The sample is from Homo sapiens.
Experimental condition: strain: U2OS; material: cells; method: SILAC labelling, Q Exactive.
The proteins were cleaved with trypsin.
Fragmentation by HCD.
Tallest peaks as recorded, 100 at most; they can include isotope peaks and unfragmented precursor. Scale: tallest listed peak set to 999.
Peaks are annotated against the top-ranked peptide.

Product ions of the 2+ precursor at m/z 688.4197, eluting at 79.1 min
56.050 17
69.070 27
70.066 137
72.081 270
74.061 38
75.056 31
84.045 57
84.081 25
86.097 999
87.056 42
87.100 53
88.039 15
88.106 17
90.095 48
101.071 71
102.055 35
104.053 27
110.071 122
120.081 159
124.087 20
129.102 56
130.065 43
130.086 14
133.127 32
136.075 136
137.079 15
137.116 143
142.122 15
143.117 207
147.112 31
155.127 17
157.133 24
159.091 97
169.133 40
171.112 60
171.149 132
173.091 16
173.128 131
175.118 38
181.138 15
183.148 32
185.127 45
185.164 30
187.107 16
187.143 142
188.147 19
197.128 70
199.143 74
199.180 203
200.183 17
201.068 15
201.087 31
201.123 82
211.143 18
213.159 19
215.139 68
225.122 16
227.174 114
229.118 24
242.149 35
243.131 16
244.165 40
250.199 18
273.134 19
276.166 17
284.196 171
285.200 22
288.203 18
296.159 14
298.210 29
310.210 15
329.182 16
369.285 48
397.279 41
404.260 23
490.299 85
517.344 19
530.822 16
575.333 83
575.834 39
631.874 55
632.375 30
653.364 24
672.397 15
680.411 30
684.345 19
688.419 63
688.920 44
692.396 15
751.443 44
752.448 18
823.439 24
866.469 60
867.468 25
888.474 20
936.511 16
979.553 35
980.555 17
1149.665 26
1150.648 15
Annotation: 175.118: y1, 276.166: y2, 404.260: y3, 517.344: y4, 680.411: y5, 751.443: y6, 866.469: y7, 979.553: y8, 1149.665: y10, 575.333: y10^2, 631.874: y11^2, 227.174: b2, 284.196: b3, 397.279: b4, 199.180: a2, 369.285: a4, 688.419: precursor^2, 74.061: immonium T, 84.081: immonium K-17, 86.097: immonium L/I, 88.039: immonium D, 136.075: immonium Y, 87.100: immonium L/I 13C, 137.079: immonium Y 13C, 200.183: a2 13C, 285.200: b3 13C, 575.834: y10^2 13C, 632.375: y11^2 13C, 688.920: precursor^2 13C, 752.448: y6 13C, 867.468: y7 13C, 980.555: y8 13C
Putative peptide: ILGLLDAYLKTR - near certain, 99%
Error: +1.0 ppm
Bond coverage: 11 of 11
From protein: Elongation factor 1-gamma (EEF1G, P26641)
Protein positions: 138-149